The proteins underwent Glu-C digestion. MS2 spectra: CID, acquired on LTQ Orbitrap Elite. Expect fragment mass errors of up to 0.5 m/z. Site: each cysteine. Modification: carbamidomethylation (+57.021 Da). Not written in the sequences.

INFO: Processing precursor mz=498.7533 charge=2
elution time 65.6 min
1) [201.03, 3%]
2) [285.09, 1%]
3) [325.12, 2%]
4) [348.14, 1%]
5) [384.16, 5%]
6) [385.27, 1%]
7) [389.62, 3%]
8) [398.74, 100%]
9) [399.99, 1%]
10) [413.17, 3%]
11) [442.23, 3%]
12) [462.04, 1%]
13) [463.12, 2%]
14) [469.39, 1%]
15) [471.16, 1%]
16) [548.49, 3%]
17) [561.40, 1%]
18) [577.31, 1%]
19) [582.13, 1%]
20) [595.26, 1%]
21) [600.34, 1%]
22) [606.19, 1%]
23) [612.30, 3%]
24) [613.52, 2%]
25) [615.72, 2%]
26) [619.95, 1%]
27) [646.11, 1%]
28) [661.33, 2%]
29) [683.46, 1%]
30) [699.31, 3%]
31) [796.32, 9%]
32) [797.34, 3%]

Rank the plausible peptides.
LSPSIDVHE
Certainty: secure
Lower-ranked matches: none

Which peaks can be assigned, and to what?
201.03 b2+ | 384.16 y3+ | 389.62 y7-H2O++ | 398.74 y7++ | 442.23 y8++ | 612.30 y5+ | 699.31 y6+ | 796.32 y7+ | 797.34 y7+ iso1

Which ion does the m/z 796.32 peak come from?
What appears at m/z 796.32 is y7+, namely the last 7 residues (PSIDVHE), charge 1+.